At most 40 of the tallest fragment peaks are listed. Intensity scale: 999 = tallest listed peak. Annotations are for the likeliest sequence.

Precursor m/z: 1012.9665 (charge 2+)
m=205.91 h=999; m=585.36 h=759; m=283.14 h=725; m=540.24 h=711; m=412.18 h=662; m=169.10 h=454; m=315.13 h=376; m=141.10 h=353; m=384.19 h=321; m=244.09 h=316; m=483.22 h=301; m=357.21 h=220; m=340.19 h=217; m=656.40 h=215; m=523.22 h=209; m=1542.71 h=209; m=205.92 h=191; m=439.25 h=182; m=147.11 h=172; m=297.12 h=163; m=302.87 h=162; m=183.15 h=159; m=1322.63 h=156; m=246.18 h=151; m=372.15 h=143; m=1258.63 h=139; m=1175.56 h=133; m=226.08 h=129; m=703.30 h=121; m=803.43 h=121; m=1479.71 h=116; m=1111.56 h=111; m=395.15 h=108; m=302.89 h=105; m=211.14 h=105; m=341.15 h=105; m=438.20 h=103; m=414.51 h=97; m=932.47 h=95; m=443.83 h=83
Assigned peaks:
147.11	y1 +K
246.18	y2 +V
585.36	y5 +PIE
656.40	y6 +A
803.43	y7 +M[Oxidation]
932.47	y8 +E
1175.56	y10 +NE
1322.63	y11 +F
1542.71	y13 +GY
169.10	b2 +[Delta:H(2)C(2)]-AA
283.14	b3 +N
412.18	b4 +E
483.22	b5 +A
540.24	b6 +G
703.30	b7 +Y
357.21	y3-H2O
1111.56	y10-CH4SO
1258.63	y11-CH4SO
395.15	b4-NH3
523.22	b6-NH3
141.10	a2
384.19	a4
183.15	int PI-CO
211.14	int PI
226.08	int NE-H2O
244.09	int NE
297.12	int ANE-H2O
315.13	int ANE
340.19	int PIE
372.15	int NEAG
439.25	int PIEV
Top candidate: [Delta:H(2)C(2)]-AANEAGYFNEEM[Oxidation]APIEVK
Chance of being right: 90%
Calculated monoisotopic mass: 2023.9197 Da; Mass error: -0.6 ppm; Bond coverage: 13 of 17; Taxon: Mus musculus; Precursor neutral mass: 2023.918 Da; Order not shown by the fragments: A1-A2, N9-E10, P14-E16

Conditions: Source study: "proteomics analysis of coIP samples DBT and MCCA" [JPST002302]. Organism: Mus musculus. Sample conditions: genotype: wild type; treatment: IgG control pull-down. Digest: trypsin. Acquisition: HCD on Q Exactive.